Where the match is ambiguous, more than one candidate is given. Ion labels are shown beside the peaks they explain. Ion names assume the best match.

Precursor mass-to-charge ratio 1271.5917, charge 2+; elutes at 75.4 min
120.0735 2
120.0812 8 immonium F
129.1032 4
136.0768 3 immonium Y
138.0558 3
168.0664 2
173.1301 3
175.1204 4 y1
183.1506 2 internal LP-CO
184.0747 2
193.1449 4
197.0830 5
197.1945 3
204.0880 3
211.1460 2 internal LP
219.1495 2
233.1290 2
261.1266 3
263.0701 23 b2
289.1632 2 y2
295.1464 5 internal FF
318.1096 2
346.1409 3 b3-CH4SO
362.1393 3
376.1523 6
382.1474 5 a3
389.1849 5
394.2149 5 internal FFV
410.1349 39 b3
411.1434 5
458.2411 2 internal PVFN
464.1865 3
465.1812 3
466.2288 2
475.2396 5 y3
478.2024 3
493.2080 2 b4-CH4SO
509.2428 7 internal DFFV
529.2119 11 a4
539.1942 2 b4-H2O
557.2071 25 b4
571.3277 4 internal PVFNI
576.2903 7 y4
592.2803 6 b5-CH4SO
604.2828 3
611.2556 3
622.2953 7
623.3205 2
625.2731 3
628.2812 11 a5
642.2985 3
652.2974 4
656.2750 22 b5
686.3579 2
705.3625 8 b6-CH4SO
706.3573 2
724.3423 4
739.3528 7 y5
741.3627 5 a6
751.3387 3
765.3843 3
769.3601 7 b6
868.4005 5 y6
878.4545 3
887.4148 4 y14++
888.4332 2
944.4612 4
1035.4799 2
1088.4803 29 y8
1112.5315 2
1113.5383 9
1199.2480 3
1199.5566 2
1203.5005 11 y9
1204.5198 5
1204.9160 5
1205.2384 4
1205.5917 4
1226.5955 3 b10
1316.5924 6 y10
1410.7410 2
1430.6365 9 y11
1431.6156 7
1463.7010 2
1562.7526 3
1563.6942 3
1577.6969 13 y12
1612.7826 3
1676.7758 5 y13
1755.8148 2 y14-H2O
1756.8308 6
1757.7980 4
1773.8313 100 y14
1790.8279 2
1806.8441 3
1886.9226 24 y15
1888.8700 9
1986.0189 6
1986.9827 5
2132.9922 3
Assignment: M(ox)DFFVLPVFNIDGYEYTWNR
Match confidence: firm
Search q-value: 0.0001 | Protein's organism: Danio rerio | Measured neutral mass: 2541.169 Da | Stretches of unproven order: M1-D2, G13-Y14

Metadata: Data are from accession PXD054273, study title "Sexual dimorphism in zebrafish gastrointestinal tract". The origin of the sample is Danio rerio. Experimental condition: material: gastrointestinal tract. Enzyme used for proteolysis: trypsin. Instrument: Q Exactive HF, HCD.